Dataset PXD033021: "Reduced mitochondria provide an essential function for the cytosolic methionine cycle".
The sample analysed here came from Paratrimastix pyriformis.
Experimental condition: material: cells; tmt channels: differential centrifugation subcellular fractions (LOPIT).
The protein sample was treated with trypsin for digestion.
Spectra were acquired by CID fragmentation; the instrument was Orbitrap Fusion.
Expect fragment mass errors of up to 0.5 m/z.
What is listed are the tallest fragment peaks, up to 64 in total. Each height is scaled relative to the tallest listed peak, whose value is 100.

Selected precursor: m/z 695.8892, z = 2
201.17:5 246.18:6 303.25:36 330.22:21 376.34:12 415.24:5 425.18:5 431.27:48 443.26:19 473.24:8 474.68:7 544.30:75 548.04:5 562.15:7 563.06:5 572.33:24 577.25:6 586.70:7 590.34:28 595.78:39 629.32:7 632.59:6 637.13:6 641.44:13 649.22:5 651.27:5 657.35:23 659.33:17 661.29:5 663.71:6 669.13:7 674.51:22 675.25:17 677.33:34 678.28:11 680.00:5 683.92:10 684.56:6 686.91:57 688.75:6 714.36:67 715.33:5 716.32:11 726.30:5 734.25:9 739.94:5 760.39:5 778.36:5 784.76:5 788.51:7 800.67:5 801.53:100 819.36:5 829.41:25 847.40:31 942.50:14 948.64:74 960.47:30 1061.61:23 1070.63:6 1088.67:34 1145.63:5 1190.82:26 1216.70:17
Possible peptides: {"TVELFSGIIQGAR": "almost certain, 99%"}
Formula: C62H103N17O19
Calculated mass: 1389.7616 Da
Intensity explained: 81%
Bonds covered: 11 of 12
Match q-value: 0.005
Protein's organism: Paratrimastix pyriformis
Observed mass: 1389.764 Da
Order taken from the database: T1-V2
Marked peaks: 246.18 (y2) | 303.25 (y3) | 431.27 (y4) | 544.30 (y5) | 657.35 (y6) | 714.36 (y7) | 801.53 (y8) | 948.64 (y9) | 1061.61 (y10) | 1190.82 (y11) | 595.78 (y11^2+) | 201.17 (b2) | 330.22 (b3) | 443.26 (b4) | 590.34 (b5) | 677.33 (b6) | 734.25 (b7) | 847.40 (b8) | 960.47 (b9) | 1088.67 (b10) | 1145.63 (b11) | 1216.70 (b12) | 425.18 (b4-18) | 572.33 (b5-18) | 659.33 (b6-18) | 716.32 (b7-18) | 829.41 (b8-18) | 942.50 (b9-18) | 1070.63 (b10-18) | 415.24 (a4) | 686.91 (p-18^2+) | 678.28 (b6 isotope) | 715.33 (y7 isotope)